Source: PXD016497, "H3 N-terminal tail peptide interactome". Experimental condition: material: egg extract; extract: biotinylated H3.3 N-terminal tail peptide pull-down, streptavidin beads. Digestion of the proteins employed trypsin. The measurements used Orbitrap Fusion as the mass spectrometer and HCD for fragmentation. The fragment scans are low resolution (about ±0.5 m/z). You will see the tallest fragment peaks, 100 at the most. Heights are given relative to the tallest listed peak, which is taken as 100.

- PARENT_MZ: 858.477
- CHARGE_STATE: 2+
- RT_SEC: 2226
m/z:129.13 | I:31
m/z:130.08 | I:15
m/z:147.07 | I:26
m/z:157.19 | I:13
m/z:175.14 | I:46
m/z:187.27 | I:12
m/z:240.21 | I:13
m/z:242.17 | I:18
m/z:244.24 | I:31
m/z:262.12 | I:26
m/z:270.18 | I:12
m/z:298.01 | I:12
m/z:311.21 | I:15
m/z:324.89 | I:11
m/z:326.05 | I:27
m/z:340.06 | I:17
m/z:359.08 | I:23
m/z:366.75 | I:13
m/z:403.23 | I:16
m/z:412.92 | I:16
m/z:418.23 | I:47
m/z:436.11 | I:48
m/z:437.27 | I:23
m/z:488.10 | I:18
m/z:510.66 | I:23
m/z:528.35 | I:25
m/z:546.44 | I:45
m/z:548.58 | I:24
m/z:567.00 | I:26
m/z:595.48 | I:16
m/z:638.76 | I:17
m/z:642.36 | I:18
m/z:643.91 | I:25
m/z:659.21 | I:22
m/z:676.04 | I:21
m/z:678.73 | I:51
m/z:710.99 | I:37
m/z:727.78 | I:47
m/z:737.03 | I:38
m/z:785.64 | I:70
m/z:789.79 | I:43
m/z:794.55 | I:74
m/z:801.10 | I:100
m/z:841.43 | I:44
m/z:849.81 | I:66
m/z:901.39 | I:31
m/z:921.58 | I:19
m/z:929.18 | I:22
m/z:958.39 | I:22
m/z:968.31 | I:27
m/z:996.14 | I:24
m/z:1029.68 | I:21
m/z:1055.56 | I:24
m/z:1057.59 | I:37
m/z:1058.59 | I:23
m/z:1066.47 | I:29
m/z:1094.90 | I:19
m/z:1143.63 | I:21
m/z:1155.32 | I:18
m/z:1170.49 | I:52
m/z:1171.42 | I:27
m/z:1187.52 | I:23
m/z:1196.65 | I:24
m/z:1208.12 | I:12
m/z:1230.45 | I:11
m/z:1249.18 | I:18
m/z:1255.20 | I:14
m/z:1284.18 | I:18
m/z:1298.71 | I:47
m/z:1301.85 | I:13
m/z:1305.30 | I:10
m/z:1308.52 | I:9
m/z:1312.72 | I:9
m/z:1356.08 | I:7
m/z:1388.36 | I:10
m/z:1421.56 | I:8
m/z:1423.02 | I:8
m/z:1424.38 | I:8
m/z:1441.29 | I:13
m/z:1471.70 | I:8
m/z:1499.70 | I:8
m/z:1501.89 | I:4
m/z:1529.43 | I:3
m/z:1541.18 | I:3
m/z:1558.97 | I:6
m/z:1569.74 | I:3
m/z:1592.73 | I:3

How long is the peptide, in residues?
16 residues.

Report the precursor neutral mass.
In daltons, 1714.939, from (m/z − 1.00728) × 2.

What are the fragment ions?
y(1) at 147.07 | y(2) at 262.12 | y(4) at 418.23 | y(5) at 546.44 | y(15)++ at 801.10 | b(3) at 403.23 | b(8) at 901.39 | b(9) at 958.39 | b(10) at 1057.59 | b(11) at 1170.49 | b(12) at 1298.71 | b(15) at 1569.74 | b(15)++ at 785.64 | y(1)-H2O at 129.13 | y(5)-H2O at 528.35 | y(6)-NH3 at 642.36 | precursor-H2O++ at 849.81 | b(10) iso1 at 1058.59 | b(11) iso1 at 1171.42

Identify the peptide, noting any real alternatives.
DMRQTVAVGVIKGVDK
Certainty: 99%

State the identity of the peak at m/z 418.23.
That's y(4) at m/z 418.23, in other words the last 4 residues (GVDK), charge 1+.